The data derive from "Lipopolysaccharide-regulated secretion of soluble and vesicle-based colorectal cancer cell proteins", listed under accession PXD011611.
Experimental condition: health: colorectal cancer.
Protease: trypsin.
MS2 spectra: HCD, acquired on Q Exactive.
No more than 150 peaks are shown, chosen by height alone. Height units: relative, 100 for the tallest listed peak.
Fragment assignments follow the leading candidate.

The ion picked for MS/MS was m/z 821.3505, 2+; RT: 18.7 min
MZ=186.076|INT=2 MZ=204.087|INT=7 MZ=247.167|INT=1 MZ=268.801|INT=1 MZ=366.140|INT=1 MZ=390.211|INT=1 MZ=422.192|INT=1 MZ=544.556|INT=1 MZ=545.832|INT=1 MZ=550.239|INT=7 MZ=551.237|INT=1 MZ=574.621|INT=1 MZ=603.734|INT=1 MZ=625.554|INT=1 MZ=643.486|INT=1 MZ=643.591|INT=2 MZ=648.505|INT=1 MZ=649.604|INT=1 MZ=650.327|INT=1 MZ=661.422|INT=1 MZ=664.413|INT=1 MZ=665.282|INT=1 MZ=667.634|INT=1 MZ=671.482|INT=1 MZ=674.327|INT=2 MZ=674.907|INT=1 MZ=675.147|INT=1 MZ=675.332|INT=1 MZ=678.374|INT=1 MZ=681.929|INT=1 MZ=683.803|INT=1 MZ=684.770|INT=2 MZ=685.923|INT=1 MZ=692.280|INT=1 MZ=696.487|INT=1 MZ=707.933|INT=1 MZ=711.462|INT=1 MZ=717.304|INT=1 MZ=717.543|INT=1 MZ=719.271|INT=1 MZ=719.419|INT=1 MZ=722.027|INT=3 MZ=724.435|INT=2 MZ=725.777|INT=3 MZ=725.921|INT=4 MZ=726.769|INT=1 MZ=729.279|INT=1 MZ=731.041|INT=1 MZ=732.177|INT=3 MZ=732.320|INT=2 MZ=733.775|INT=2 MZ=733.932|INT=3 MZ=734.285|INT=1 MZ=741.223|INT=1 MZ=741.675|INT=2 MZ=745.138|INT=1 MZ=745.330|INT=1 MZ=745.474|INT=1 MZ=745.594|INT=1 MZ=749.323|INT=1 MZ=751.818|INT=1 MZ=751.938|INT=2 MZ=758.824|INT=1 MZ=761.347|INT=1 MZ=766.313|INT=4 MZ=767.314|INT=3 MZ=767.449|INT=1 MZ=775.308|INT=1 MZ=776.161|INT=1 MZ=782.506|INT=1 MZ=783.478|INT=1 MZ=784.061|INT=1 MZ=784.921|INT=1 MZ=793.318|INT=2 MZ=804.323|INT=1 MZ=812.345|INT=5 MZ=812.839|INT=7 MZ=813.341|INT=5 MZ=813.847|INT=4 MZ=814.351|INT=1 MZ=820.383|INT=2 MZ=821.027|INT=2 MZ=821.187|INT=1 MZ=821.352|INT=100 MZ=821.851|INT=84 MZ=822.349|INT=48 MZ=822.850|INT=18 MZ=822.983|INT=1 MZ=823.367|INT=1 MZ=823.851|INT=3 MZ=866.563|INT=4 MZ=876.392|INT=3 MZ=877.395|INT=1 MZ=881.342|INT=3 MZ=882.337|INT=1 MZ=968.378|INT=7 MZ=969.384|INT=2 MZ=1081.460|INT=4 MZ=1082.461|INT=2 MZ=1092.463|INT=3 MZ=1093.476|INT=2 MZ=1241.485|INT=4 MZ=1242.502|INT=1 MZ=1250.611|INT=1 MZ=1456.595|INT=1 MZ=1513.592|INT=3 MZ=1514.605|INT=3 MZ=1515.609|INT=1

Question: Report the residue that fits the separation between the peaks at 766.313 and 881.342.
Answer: With a residue mass of 115.027, aspartate (D) matches the gap of 115.029.

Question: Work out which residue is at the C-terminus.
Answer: Arginine, symbol R.

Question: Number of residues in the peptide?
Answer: 14 residues in total.

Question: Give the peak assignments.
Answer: y3 390.211, y4 550.239, y6 766.313, y7 881.342, y8 968.378, y9 1081.460, y10 1241.485, y12 1456.595, y13 1513.592, b6 674.327, b7 761.347, b8 876.392, b10 1092.463, b13-NH3++ 725.777, prec-H2O++ 812.345, prec-NH3++ 812.839, prec++ 821.352, b6 isotope 675.332, y6 isotope 767.314, prec-NH3++ isotope 813.341, prec-NH3++ 2nd isotope 813.847, prec-NH3++ 3rd isotope 814.351, prec++ isotope 821.851, prec++ 2nd isotope 822.349, prec++ 3rd isotope 822.850, b8 isotope 877.395, y8 isotope 969.384, y9 isotope 1082.461, y13 isotope 1514.605, y13 2nd isotope 1515.609

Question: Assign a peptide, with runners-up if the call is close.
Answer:
#1 KGSQC[+57.0215]LSDTDC[+57.0215]NTR (99%)